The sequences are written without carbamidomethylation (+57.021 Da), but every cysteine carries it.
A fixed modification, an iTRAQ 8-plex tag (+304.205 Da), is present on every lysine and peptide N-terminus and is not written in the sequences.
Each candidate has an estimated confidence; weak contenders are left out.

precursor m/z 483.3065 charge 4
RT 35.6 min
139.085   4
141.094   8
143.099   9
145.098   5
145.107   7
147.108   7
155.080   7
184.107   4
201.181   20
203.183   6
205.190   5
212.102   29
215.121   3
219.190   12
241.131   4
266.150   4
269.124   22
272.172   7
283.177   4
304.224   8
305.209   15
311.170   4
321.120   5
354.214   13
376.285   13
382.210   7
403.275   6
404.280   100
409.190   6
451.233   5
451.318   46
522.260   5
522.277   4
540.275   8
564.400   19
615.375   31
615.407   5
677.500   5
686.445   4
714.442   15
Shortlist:
* VPNVPGGGLSALLK [fairly high]
Theoretical neutral mass: 1929.1873 Da; Precursor mass error: +5.0 ppm; Intensity explained: 64%; Backbone bonds with an ion: 5 of 13
Explained peaks: {"451.318": "y1 +K", "564.400": "y2 +L", "404.280": "b1 +V", "615.375": "b3 +PN", "714.442": "b4 +V", "376.285": "a1", "686.445": "a4", "155.080": "int(PG)", "184.107": "int(PN-CO)", "212.102": "int(PN)", "269.124": "int(PGGG)", "311.170": "int(PNV)", "382.210": "int(PGGGL)", "305.209": "tag ion"}

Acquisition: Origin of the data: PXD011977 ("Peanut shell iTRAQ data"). The sample was sourced from Arachis hypogaea. iTRAQ-labelled peptides pooled, fractionated by high-pH (pH 9.8) reversed-phase HPLC on a Prominence system, fractions analysed on a TripleTOF 5600. Experimental condition: run type: fraction series; material: shell; extract: high-pH reversed-phase peptide fraction; itraq channels: mixed treatment conditions. Protease used: trypsin. Spectra were acquired on TripleTOF 5600.